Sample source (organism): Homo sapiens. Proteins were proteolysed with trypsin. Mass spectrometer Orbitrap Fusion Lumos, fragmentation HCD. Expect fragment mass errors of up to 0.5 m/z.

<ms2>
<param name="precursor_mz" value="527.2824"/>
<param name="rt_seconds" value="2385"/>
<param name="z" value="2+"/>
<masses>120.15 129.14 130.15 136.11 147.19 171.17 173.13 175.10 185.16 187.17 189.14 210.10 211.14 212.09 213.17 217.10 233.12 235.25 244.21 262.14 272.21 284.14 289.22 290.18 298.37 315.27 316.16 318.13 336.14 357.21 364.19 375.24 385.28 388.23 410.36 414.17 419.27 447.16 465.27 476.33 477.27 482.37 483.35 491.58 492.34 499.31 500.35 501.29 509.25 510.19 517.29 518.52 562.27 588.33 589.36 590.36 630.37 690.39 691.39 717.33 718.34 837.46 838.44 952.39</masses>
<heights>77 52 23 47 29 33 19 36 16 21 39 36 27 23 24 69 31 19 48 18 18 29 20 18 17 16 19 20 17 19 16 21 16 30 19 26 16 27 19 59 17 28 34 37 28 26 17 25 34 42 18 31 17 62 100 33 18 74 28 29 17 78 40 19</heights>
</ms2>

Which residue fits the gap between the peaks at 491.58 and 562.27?
Difference 70.69, in line with alanine (A) (residue mass 71.04).

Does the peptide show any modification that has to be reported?
None.

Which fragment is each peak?
y1 +K (147.19), y4 +EKS (491.58), y5 +A (562.27), y6 +K (690.39), y7²⁺ +E (410.36), b2 +AY (235.25), b3 +E (364.19), y1-H2O (129.14), a3 (336.14), precursor-H2O²⁺ (518.52), immonium Y (136.11), y6+i (691.39)

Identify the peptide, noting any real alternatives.
AYEKAEKSK
Chance of being right: 99%

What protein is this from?
Kinesin-like protein KIF21A (KIF21A, Q7Z4S6), residues 1246 to 1254.